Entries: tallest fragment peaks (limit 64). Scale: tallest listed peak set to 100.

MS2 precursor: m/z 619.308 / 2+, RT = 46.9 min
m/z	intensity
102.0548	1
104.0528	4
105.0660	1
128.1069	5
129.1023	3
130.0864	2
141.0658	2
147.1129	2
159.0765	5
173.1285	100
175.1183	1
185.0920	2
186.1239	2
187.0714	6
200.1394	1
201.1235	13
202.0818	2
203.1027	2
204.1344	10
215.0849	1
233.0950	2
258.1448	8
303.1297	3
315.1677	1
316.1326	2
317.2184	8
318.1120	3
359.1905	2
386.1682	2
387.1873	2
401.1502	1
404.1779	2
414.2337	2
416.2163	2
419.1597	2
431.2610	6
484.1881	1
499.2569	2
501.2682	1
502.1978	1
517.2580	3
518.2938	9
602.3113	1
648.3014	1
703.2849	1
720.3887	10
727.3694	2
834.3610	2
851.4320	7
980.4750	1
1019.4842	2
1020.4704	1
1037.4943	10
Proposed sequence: SIGEMTTSNLGK
Posterior probability: 0.99
Modifications: none
Formula: C50H88N14O20S
Theoretical neutral mass: 1236.6020 Da
Share of listed intensity explained: 89%
Protein match: Winged helix-turn-helix transcriptional regulator (JK351_19885, A0A8T5CSR3)
Taxon: Haloferax volcanii
Neutral mass: 1236.601 Da
Residues whose order the peaks leave open: S1-I2
Fragment assignments: 102.05 -> E immonium, 104.05 -> M immonium, 129.10 -> y1-H2O, 130.09 -> y1-NH3, 147.11 -> y1, 159.08 -> int. GE-CO, 173.13 -> a2, 185.09 -> int. TT-H2O, 186.12 -> y2-H2O, 187.07 -> int. GE, 201.12 -> b2, 202.08 -> int. SN, 203.10 -> int. TT, 204.13 -> y2, 215.08 -> int. MT-H2O, 233.10 -> int. MT, 258.14 -> b3, 303.13 -> int. TSN, 315.17 -> int. SNL, 317.22 -> y3, 318.11 -> int. GEM, 359.19 -> a4, 387.19 -> b4, 404.18 -> int. TTSN, 414.23 -> y4-NH3, 416.22 -> int. TSNL, 419.16 -> int. GEMT, 431.26 -> y4, 501.27 -> y5-NH3, 518.29 -> y5, 602.31 -> y6-NH3, 720.39 -> y7, 851.43 -> y8, 980.48 -> y9, 1019.48 -> y10-H2O, 1020.47 -> y10-NH3, 1037.49 -> y10

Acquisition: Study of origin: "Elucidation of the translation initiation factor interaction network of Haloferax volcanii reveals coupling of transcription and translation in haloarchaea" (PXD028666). Biological source: Haloferax volcanii. Conditions of this sample: material: cytoplasmic extract, nickel affinity eluate; extract: His6-tag co-affinity isolation, tryptic digest. Digest: trypsin. Acquisition: HCD on LTQ Orbitrap Velos.